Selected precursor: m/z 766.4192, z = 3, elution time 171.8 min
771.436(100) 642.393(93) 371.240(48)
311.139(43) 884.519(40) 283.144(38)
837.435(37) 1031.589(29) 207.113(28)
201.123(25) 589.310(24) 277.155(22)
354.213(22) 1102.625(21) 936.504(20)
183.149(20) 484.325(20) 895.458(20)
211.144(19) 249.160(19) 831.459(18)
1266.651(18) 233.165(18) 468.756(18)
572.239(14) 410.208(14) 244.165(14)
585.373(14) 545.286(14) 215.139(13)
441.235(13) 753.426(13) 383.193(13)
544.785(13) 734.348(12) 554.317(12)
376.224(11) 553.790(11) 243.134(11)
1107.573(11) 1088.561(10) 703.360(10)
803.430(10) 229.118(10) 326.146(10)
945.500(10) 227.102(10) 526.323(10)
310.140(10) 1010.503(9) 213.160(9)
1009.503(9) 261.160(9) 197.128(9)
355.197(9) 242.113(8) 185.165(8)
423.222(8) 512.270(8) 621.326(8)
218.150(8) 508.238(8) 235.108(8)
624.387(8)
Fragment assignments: {"371.240": "y3", "484.325": "y4", "585.373": "y5", "642.393": "y6", "771.436": "y7", "884.519": "y8", "1031.589": "y9", "1102.625": "y10", "211.144": "b2", "441.235": "b4", "554.317": "b5", "837.435": "b8", "936.504": "b9", "1266.651": "b13", "354.213": "y3-17", "624.387": "y6-18", "753.426": "y7-18", "423.222": "b4-18", "183.149": "a2", "526.323": "a5", "197.128": "PV internal", "215.139": "TL internal", "227.102": "PE internal", "233.165": "FL-28 internal", "243.134": "LE internal", "261.160": "FL internal", "383.193": "PEGV internal"}
Likeliest peptide: LPETLPEGVSTAAFLEGTLPVR
Match confidence: 0.99
Share of listed intensity explained: 55%; Cleavages seen: 13 of 21; Taxon: Chlorobaculum tepidum; Measured neutral mass: 2296.236 Da; Stretches of unproven order: L1-P2, E3-T4, P6-G8, S10-A12, P20-R22
Looks chimeric with: FYVLNPIIDYM(ox)K/2 at m/z 766.40, with b2 311.139, b3 410.208, y4 572.239, y7 895.458, y8 1009.503

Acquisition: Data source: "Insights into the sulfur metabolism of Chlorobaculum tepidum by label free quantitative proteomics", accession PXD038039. Organism of origin: Chlorobaculum tepidum TLS. Sample details: material: whole cell lysate; time: 40 hours post incubation. Enzyme: trypsin. Peptides were fragmented with HCD.